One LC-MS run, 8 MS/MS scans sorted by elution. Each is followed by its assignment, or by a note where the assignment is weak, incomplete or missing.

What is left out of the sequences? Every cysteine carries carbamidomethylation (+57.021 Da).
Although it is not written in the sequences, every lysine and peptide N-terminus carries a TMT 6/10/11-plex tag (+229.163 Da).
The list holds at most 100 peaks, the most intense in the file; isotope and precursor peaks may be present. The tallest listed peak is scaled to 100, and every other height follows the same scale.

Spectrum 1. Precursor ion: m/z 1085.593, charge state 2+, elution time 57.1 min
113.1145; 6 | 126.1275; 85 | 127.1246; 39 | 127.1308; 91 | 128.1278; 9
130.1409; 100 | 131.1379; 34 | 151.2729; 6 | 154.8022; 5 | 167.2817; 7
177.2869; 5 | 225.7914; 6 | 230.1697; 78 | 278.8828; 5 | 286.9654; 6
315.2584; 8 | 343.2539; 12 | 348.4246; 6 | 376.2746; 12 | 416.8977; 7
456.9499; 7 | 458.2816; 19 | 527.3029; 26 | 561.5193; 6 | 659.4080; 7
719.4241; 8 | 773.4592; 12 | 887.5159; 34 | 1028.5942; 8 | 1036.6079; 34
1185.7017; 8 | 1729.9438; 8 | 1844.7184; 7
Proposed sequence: IDS(+79.97)PGFKPASQQK
Confidence: 0.99
Share of listed intensity explained: 88%
Bond coverage: 6 of 12
From protein: Tight junction protein 1 (TJP1, Q07157)
Measured neutral mass: 2169.171 Da
Interpreted peaks: [(130.1409, "reporter"), (127.1308, "reporter"), (126.1275, "reporter"), (230.1697, "intact tag"), (127.1246, "reporter"), (1036.6079, "p-98^2"), (131.1379, "reporter"), (887.5159, "y6"), (527.3029, "b3-98"), (458.2816, "b2"), (376.2746, "y1"), (773.4592, "y10^2"), (343.2539, "b1"), (128.1278, "reporter"), (315.2584, "a1"), (1729.9438, "y12-98"), (719.4241, "y4"), (1185.7017, "b7-98"), (659.4080, "int PGFK")]

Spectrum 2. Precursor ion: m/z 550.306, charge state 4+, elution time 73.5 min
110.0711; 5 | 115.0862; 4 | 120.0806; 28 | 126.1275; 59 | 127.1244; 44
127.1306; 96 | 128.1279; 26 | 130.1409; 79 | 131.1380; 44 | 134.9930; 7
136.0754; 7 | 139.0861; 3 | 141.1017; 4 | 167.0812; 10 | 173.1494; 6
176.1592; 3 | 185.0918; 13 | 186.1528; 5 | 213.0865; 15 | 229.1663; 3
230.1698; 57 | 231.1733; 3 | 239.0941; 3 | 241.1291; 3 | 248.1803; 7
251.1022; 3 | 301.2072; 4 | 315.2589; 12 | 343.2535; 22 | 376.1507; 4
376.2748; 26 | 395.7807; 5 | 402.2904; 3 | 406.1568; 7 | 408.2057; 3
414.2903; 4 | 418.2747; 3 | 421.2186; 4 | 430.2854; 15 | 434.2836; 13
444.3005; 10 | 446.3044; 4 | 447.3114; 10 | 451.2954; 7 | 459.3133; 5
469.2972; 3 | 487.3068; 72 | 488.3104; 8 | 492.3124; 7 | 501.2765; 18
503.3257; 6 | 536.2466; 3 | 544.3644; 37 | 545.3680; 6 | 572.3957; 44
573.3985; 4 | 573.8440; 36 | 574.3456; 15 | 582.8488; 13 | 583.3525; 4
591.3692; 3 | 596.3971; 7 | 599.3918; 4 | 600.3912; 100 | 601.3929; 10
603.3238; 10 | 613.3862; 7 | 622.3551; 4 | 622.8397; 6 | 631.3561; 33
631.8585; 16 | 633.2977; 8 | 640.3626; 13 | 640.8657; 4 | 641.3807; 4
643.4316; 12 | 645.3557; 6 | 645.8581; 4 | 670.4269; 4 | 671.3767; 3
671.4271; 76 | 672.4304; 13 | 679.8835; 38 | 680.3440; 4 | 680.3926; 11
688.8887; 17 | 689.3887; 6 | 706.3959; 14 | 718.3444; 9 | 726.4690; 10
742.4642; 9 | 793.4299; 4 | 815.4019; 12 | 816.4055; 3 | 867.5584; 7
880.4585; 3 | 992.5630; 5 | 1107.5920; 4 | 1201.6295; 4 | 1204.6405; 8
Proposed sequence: LSGLAAPDYTRLS(+79.97)PAK
Confidence: 0.95
Share of listed intensity explained: 75%
Bond coverage: 10 of 15
From protein: Histone-lysine N-methyltransferase, H3 lysine-79 specific (DOT1L, Q8TEK3)
Measured neutral mass: 2197.195 Da
Interpreted peaks: [(600.3912, "b4"), (127.1306, "reporter"), (130.1409, "reporter"), (671.4271, "b5"), (487.3068, "b3"), (126.1275, "reporter"), (230.1698, "intact tag"), (131.1380, "reporter"), (572.3957, "a4"), (127.1244, "reporter"), (679.8835, "y10-98^2"), (544.3644, "y3"), (573.8440, "y8-98^2"), (631.3561, "y9-98^2"), (376.2748, "y1"), (128.1279, "reporter"), (343.2535, "b1"), (631.8585, "y9-98^2 M+1"), (430.2854, "b2"), (213.0865, "int PD"), (574.3456, "y8-98^2 M+1"), (185.0918, "int PD-28"), (672.4304, "b5 M+1"), (643.4316, "a5"), (315.2589, "a1"), (726.4690, "y5-98"), (601.3929, "b4 M+1"), (447.3114, "y2"), (742.4642, "b6"), (633.2977, "int PDYTR"), (488.3104, "b3 M+1"), (136.0754, "immonium Y"), (492.3124, "y7-98^2"), (613.3862, "y4-98"), (545.3680, "y3 M+1"), (459.3133, "a3"), (573.3985, "a4 M+1"), (421.2186, "int YTR"), (376.1507, "int PDY"), (680.3440, "y9^2"), (469.2972, "b3-18"), (231.1733, "intact tag M+1"), (402.2904, "a2"), (536.2466, "int DYTR")]

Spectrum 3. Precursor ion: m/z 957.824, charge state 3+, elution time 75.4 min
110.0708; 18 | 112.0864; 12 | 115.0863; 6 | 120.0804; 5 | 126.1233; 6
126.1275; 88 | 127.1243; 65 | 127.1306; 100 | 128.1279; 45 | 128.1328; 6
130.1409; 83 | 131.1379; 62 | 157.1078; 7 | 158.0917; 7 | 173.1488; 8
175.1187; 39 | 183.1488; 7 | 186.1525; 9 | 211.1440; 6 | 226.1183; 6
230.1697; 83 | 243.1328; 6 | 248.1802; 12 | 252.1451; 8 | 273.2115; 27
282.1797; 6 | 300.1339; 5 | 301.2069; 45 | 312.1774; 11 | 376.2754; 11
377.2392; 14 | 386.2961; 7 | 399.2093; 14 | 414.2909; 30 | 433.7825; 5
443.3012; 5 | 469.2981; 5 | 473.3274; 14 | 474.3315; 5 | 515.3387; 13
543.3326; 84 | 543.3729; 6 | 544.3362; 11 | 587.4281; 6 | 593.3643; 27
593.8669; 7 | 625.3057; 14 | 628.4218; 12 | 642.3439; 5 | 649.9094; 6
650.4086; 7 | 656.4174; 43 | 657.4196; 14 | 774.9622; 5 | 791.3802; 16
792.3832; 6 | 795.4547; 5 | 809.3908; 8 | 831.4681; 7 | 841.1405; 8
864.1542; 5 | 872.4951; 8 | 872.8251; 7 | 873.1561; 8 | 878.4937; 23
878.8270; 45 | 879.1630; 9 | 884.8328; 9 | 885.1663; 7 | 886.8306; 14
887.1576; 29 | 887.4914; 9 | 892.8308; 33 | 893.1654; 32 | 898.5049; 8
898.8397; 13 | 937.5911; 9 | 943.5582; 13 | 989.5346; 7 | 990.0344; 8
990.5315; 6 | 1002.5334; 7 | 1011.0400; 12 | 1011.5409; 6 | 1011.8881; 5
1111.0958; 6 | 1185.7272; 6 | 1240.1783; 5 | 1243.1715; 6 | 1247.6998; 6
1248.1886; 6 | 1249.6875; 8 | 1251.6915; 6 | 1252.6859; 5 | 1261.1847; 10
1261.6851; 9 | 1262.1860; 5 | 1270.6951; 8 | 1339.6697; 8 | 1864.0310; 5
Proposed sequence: ALELPLAAS(+79.97)SIPRPRT(+79.97)PSPESHR
Confidence: 0.30
Other candidates: ALELPLAAS(+79.97)SIPRPRTPS(+79.97)PESHR, 0.25; ALELPLAASS(+79.97)IPRPRT(+79.97)PSPESHR, 0.15; ALELPLAASSIPRPRT(+79.97)PS(+79.97)PESHR, 0.15; none of these, 0.15
From protein: Microtubule-associated protein 1S (MAP1S, Q66K74)
Measured neutral mass: 2870.450 Da
Interpreted peaks for the leading candidate: [(127.1306, "reporter"), (126.1275, "reporter"), (543.3326, "b3"), (230.1697, "intact tag"), (130.1409, "reporter"), (127.1243, "reporter"), (131.1379, "reporter"), (301.2069, "b1"), (128.1279, "reporter"), (656.4174, "b4"), (175.1187, "y1"), (414.2909, "b2"), (273.2115, "a1"), (110.0708, "immonium H"), (791.3802, "y7-18"), (625.3057, "y5"), (399.2093, "y3"), (657.4196, "b4 M+1"), (515.3387, "a3"), (112.0864, "immonium R-17"), (628.4218, "a4"), (544.3362, "b3 M+1"), (312.1774, "y2"), (937.5911, "b7"), (809.3908, "y7"), (158.0917, "y1-17"), (157.1078, "y1-18"), (386.2961, "a2"), (282.1797, "int PLA"), (792.3832, "y7-18 M+1"), (126.1233, "reporter"), (128.1328, "reporter"), (1864.0310, "b15-18")]

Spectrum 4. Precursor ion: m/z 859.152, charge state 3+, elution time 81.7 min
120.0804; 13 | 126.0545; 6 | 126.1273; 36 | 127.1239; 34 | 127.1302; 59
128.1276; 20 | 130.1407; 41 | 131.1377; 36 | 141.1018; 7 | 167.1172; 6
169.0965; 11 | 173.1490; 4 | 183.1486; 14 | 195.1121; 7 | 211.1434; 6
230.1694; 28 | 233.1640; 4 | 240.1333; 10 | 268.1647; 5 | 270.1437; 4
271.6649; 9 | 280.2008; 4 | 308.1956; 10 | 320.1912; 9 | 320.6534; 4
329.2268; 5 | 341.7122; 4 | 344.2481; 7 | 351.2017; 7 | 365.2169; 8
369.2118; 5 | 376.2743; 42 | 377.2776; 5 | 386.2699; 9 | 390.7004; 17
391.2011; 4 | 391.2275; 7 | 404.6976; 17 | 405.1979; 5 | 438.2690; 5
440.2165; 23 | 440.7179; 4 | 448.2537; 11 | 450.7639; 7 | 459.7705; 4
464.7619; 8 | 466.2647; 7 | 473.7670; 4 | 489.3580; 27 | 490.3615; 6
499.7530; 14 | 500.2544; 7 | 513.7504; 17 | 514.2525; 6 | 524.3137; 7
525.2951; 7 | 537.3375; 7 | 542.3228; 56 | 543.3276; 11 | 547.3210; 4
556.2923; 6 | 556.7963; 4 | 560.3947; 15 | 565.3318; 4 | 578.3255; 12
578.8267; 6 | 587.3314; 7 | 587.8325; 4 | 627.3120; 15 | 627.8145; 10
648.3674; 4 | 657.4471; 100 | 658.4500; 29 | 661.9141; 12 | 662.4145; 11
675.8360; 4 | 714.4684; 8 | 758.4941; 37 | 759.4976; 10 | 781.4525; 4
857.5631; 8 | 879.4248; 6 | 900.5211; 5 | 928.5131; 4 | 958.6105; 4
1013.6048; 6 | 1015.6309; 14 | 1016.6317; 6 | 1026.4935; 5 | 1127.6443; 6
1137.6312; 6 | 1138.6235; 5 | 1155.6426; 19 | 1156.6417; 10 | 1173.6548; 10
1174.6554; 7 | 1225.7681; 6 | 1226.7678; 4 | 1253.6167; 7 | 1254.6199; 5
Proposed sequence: RSS(+79.97)PAAFINPPIGTVTPALK
Confidence: 0.80
Other candidates: RS(+79.97)SPAAFINPPIGTVTPALK, 0.20
From protein: Polymerase delta-interacting protein 3 (POLDIP3, Q9BY77)
Measured neutral mass: 2574.434 Da
Interpreted peaks for the leading candidate: [(657.4471, "y4"), (127.1302, "reporter"), (542.3228, "b3-98"), (376.2743, "y1"), (130.1407, "reporter"), (758.4941, "y5"), (126.1273, "reporter"), (131.1377, "reporter"), (127.1239, "reporter"), (658.4500, "y4 M+1"), (230.1694, "intact tag"), (489.3580, "y2"), (440.2165, "b6^2"), (128.1276, "reporter"), (1155.6426, "b9-98"), (513.7504, "b7^2"), (404.6976, "b5^2"), (627.3120, "b9^2"), (560.3947, "y3"), (183.1486, "int PI-28"), (1015.6309, "y8"), (120.0804, "immonium F"), (578.3255, "b9-98^2"), (661.9141, "y11^2"), (662.4145, "y11^2 M+1"), (169.0965, "int PA"), (543.3276, "b3-98 M+1"), (1156.6417, "b9-98 M+1"), (759.4976, "y5 M+1"), (240.1333, "int PAA"), (627.8145, "b9^2 M+1"), (308.1956, "int PPI"), (320.1912, "b4-98^2"), (386.2699, "b1"), (271.6649, "b3-98^2"), (464.7619, "b7-98^2"), (365.2169, "int PPIG"), (466.2647, "int PPIGT"), (195.1121, "int PP"), (1253.6167, "b9"), (141.1018, "int PA-28"), (391.2275, "b6-98^2"), (1225.7681, "y10"), (167.1172, "int PP-28"), (211.1434, "int PI"), (1016.6317, "y8 M+1"), (879.4248, "b6"), (578.8267, "b9-98^2 M+1"), (490.3615, "y2 M+1"), (514.2525, "b7^2 M+1"), (268.1647, "int PIG"), (405.1979, "b5^2 M+1"), (369.2118, "int PIGT"), (1254.6199, "b9 M+1"), (329.2268, "y4^2"), (377.2776, "y1 M+1"), (1026.4935, "b7"), (928.5131, "b7-98"), (320.6534, "b3^2"), (958.6105, "y7"), (675.8360, "b10^2"), (440.7179, "b6^2 M+1"), (781.4525, "b6-98"), (565.3318, "int PPIGTV"), (270.1437, "int TPA"), (1226.7678, "y10 M+1")]

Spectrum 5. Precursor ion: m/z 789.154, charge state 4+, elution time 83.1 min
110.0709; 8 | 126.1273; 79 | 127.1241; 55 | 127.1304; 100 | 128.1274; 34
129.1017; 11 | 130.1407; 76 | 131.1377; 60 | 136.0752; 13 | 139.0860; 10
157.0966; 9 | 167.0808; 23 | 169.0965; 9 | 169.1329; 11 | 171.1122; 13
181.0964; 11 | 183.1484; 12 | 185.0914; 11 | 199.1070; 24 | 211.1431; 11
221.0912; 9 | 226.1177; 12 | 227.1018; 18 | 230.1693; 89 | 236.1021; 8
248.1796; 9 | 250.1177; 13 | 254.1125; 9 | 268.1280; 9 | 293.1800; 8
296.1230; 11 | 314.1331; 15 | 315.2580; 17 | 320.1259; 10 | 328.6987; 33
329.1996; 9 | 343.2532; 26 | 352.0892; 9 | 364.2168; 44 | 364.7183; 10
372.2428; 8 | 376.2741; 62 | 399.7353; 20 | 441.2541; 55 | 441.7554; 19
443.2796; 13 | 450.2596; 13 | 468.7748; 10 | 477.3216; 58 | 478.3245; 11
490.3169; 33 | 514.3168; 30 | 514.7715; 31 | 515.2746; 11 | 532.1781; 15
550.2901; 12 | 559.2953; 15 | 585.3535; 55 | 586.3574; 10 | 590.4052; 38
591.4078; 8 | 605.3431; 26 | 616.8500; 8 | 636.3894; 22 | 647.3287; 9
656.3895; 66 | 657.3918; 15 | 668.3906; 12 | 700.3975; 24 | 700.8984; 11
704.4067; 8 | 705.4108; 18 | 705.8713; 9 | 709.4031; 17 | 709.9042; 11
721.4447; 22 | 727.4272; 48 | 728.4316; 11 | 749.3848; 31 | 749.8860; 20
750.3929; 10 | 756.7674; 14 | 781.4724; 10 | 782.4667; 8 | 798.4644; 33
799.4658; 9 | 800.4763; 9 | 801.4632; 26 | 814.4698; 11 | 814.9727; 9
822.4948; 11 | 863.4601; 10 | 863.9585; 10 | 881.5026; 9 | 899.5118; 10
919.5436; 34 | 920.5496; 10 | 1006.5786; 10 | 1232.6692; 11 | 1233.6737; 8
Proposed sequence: AAAAAAAATM(+15.99)ALAAPSS(+79.97)PTPESPTMLTK
Confidence: 0.50
Other candidates: AAAAAAAATM(+15.99)ALAAPSSPT(+79.97)PESPTMLTK, 0.35; AAAAAAAATM(+15.99)ALAAPS(+79.97)SPTPESPTMLTK, 0.15
From protein: Inner centromere protein (INCENP, Q9NQS7)
Measured neutral mass: 3152.587 Da
Interpreted peaks for the leading candidate: [(127.1304, "reporter"), (230.1693, "intact tag"), (126.1273, "reporter"), (130.1407, "reporter"), (656.3895, "b6"), (376.2741, "y1"), (131.1377, "reporter"), (477.3216, "y2"), (127.1241, "reporter"), (585.3535, "b5"), (727.4272, "b7"), (590.4052, "y3"), (128.1274, "reporter"), (919.5436, "y6"), (798.4644, "b8"), (514.3168, "b4"), (721.4447, "y4"), (314.1331, "int PES"), (657.3918, "b6 M+1"), (443.2796, "b3"), (1232.6692, "y9"), (478.3245, "y2 M+1"), (728.4316, "b7 M+1"), (296.1230, "int PES-18"), (822.4948, "y5"), (899.5118, "b9"), (320.1259, "int ATM(+15.99)"), (920.5496, "y6 M+1"), (1006.5786, "y7"), (586.3574, "b5 M+1"), (799.4658, "b8 M+1"), (800.4763, "b8 M+2"), (881.5026, "b9-18"), (352.0892, "int PSS(+79.97)"), (372.2428, "b2"), (591.4078, "y3 M+1"), (1233.6737, "y9 M+1")]

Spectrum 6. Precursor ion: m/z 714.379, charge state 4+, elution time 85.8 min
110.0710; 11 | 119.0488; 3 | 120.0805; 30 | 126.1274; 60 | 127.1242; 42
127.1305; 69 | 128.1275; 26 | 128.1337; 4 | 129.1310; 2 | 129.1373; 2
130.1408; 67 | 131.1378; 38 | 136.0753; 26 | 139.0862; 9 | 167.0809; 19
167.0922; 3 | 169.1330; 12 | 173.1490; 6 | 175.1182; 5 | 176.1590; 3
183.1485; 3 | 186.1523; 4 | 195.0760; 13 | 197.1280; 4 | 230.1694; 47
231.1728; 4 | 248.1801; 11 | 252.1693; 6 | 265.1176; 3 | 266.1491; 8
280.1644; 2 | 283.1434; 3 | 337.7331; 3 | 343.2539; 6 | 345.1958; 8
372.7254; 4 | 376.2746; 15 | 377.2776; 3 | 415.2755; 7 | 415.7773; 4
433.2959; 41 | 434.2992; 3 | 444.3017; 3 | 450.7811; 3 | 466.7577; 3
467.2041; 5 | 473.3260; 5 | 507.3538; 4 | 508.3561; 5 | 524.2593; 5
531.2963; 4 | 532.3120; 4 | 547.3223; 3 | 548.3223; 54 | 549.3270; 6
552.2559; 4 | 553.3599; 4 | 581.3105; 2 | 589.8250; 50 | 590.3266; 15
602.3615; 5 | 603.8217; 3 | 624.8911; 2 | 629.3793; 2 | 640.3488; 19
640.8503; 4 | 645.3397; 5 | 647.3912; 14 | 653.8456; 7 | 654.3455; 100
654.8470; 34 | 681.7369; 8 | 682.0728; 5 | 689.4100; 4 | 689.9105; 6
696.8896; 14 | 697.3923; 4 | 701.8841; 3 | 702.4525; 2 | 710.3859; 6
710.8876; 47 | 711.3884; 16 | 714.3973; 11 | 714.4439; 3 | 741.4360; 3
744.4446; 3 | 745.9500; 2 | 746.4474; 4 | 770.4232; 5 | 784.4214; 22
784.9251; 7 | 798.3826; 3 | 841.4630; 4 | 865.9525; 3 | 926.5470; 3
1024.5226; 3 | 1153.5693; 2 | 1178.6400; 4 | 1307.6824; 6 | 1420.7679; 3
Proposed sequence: DKPTYDEIFYTLS(+79.97)PVNGK
Confidence: 0.75
Other candidates: DKPTYDEIFYT(+79.97)LSPVNGK, 0.15; DKPTYDEIFY(+79.97)TLSPVNGK, 0.05
From protein: EH domain-containing protein 1 (EHD1, Q9H4M9)
Measured neutral mass: 2853.487 Da
Interpreted peaks for the leading candidate: [(654.3455, "b7^2"), (127.1305, "reporter"), (130.1408, "reporter"), (126.1274, "reporter"), (589.8250, "b6^2"), (230.1694, "intact tag"), (710.8876, "b8^2"), (127.1242, "reporter"), (433.2959, "y2"), (131.1378, "reporter"), (654.8470, "b7^2 M+1"), (120.0805, "immonium F"), (128.1275, "reporter"), (136.0753, "immonium Y"), (784.4214, "b9^2"), (711.3884, "b8^2 M+1"), (376.2746, "y1"), (590.3266, "b6^2 M+1"), (169.1330, "int PV-28"), (345.1958, "b1"), (784.9251, "b9^2 M+1"), (1307.6824, "b7"), (645.3397, "b7-18^2"), (128.1337, "reporter"), (532.3120, "b5^2"), (197.1280, "int PV"), (231.1728, "intact tag M+1"), (1178.6400, "b6"), (377.2776, "y1 M+1"), (450.7811, "b4^2"), (1420.7679, "b8"), (865.9525, "b10^2"), (701.8841, "b8-18^2"), (434.2992, "y2 M+1"), (265.1176, "int TY"), (702.4525, "b2"), (629.3793, "y4-17"), (129.1373, "reporter"), (581.3105, "b6-17^2"), (129.1310, "reporter")]

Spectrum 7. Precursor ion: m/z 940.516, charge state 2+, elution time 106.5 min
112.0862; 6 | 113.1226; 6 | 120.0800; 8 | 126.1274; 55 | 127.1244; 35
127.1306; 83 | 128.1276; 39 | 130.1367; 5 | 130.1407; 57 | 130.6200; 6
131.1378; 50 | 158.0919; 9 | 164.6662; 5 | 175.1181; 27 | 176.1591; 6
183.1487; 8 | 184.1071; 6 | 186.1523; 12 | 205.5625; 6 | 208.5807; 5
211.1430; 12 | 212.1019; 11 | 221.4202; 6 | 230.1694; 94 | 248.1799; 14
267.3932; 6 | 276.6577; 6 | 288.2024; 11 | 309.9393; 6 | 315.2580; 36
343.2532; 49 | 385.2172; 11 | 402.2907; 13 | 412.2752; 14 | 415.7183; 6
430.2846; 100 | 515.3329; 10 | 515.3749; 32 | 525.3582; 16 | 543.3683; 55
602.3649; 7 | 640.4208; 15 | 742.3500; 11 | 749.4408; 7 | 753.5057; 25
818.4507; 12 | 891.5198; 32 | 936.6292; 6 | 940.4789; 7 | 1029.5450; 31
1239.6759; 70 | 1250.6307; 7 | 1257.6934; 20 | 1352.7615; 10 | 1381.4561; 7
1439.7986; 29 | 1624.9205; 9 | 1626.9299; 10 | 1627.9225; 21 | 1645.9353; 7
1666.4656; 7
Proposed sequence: ISLPLPNFS(+79.97)SLNLR
Confidence: 0.80
Other candidates: ISLPLPNFSS(+79.97)LNLR, 0.20
From protein: Vimentin (VIM, P08670)
Measured neutral mass: 1879.017 Da
Interpreted peaks for the leading candidate: [(430.2846, "b2"), (230.1694, "intact tag"), (127.1306, "reporter"), (1239.6759, "y11-98"), (130.1407, "reporter"), (126.1274, "reporter"), (543.3683, "b3"), (131.1378, "reporter"), (343.2532, "b1"), (128.1276, "reporter"), (315.2580, "a1"), (127.1244, "reporter"), (515.3749, "a3"), (891.5198, "p-98^2"), (1029.5450, "y9-98"), (1439.7986, "y13-98"), (175.1181, "y1"), (753.5057, "b5"), (525.3582, "b3-18"), (640.4208, "b4"), (412.2752, "b2-18"), (402.2907, "a2"), (211.1430, "int LP"), (818.4507, "y7-98"), (385.2172, "y3-17"), (212.1019, "int PN"), (288.2024, "y2"), (1352.7615, "y12-98"), (515.3329, "y4"), (158.0919, "y1-17"), (183.1487, "int LP-28"), (120.0800, "immonium F"), (602.3649, "y5"), (112.0862, "immonium R-17"), (184.1071, "int PN-28"), (130.1367, "reporter")]

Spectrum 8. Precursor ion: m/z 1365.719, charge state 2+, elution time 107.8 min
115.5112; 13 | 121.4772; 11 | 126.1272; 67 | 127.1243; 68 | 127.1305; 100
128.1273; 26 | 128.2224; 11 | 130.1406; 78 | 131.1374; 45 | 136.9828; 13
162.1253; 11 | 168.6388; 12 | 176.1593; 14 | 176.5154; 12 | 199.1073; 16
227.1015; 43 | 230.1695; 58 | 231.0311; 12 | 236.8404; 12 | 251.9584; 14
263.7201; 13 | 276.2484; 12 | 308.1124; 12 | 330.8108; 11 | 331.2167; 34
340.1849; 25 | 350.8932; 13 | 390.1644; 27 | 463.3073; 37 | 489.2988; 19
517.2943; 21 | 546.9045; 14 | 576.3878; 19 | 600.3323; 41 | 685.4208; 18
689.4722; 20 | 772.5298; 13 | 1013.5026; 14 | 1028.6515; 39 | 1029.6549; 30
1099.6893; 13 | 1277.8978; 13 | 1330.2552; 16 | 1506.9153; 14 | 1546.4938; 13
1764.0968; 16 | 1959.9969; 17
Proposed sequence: TWT(+79.97)LCGTPEYLAPEIILSK
Confidence: 0.70
Other candidates: TWTLCGT(+79.97)PEYLAPEIILSK, 0.20
Measured neutral mass: 2729.423 Da
Interpreted peaks for the leading candidate: [(127.1305, "reporter"), (130.1406, "reporter"), (127.1243, "reporter"), (126.1272, "reporter"), (230.1695, "intact tag"), (131.1374, "reporter"), (600.3323, "b3-98"), (1028.6515, "y7"), (463.3073, "y2"), (331.2167, "b1"), (1029.6549, "y7 M+1"), (390.1644, "int PEY"), (128.1273, "reporter"), (340.1849, "int PEI"), (517.2943, "b2"), (689.4722, "y4"), (489.2988, "a2"), (576.3878, "y3"), (1099.6893, "y8")]

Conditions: Organism(s): Homo sapiens. Digest: trypsin. Measured on Q Exactive.